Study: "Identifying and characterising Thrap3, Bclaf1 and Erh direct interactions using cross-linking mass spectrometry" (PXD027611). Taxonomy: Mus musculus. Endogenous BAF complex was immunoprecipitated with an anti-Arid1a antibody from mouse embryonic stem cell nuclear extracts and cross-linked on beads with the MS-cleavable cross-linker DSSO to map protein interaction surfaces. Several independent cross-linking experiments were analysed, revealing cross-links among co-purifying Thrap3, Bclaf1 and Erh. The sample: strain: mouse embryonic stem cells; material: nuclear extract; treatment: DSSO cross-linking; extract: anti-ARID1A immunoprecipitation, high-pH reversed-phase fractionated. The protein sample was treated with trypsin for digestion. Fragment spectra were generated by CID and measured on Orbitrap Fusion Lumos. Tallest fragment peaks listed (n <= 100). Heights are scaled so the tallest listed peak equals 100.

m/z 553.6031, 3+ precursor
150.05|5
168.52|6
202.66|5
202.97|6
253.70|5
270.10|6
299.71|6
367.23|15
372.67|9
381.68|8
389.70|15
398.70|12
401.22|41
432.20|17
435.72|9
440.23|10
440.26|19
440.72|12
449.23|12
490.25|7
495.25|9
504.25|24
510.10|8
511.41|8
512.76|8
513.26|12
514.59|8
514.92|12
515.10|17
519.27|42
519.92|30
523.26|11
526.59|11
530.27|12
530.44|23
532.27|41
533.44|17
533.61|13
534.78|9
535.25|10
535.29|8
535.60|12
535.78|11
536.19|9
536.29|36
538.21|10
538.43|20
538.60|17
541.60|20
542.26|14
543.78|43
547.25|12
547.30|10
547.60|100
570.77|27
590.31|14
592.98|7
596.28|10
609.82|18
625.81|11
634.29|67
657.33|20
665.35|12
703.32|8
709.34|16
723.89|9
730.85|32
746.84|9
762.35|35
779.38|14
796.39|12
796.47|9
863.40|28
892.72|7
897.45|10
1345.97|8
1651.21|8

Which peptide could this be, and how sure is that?
1. TPM(ox)LHSLTQDGTWR: almost certain, 99%

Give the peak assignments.
| m/z | ion |
|---|---|
| 519.27 | y4 |
| 634.29 | y5 |
| 762.35 | y6 |
| 381.68 | y6^2+ |
| 863.40 | y7 |
| 432.20 | y7^2+ |
| 657.33 | y11^2+ |
| 730.85 | y12^2+ |
| 779.38 | y13^2+ |
| 519.92 | y13^3+ |
| 596.28 | b5 |
| 796.39 | b7 |
| 398.70 | b7^2+ |
| 897.45 | b8 |
| 449.23 | b8^2+ |
| 513.26 | b9^2+ |
| 570.77 | b10^2+ |
| 372.67 | y6-H2O^2+ |
| 389.70 | b7-H2O^2+ |
| 440.23 | b8-H2O^2+ |
| 504.25 | b9-H2O^2+ |
| 532.27 | precursor-CH4SO^3+ |
| 547.60 | precursor-H2O^3+ |